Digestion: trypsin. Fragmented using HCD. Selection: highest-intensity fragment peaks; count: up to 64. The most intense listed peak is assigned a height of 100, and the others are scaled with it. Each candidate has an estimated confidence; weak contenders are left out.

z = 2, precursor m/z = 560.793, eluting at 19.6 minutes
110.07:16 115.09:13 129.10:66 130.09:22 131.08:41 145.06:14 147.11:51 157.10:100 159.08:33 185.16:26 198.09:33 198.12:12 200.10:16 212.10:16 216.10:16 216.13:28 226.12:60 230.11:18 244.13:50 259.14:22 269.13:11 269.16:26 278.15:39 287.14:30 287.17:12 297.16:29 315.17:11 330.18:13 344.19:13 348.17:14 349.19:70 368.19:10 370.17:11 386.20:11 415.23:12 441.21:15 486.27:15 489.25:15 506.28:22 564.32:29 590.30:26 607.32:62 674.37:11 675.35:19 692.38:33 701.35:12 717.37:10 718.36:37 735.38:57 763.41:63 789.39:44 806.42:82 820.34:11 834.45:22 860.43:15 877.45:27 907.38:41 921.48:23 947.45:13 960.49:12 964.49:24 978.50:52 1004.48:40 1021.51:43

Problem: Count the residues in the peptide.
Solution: 11 residues.

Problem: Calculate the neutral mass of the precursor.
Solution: Neutral mass: 1119.571 Da; formula: (m/z − 1.00728) × 2.

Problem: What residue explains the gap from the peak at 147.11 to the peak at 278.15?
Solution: It works out to 131.04, which fits methionine (M) (residue mass 131.04).

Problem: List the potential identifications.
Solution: VGSAAQTR(cit)AMK
ID confidence: 99%

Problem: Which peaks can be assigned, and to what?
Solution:
* 147.11 = y1
* 278.15 = y2
* 349.19 = y3
* 506.28 = y4
* 607.32 = y5
* 735.38 = y6
* 368.19 = y6++
* 806.42 = y7
* 877.45 = y8
* 964.49 = y9
* 1021.51 = y10
* 157.10 = b2
* 244.13 = b3
* 315.17 = b4
* 130.09 = y1-NH3
* 489.25 = y4-NH3
* 590.30 = y5-NH3
* 717.37 = y6-H2O
* 718.36 = y6-NH3
* 789.39 = y7-NH3
* 860.43 = y8-NH3
* 947.45 = y9-NH3
* 1004.48 = y10-NH3
* 226.12 = b3-H2O
* 297.16 = b4-H2O
* 129.10 = a2
* 216.13 = a3
* 287.17 = a4
* 131.08 = int SA-CO
* 145.06 = int GS
* 159.08 = int SA
* 198.09 = int GSA-H2O
* 200.10 = int AQ
* 212.10 = int QT-H2O
* 216.10 = int GSA
* 230.11 = int QT
* 259.14 = int TR(cit)
* 287.14 = int GSAA
* 330.18 = int TR(cit)A

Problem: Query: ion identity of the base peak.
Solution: The identity of the m/z 157.10 peak is b2: the first 2 residues (VG), charge 1+.

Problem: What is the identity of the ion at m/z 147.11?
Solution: At m/z 147.11: y1, corresponding to the last residue (K), charge 1+.

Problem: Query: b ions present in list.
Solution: b2, b3 and b4.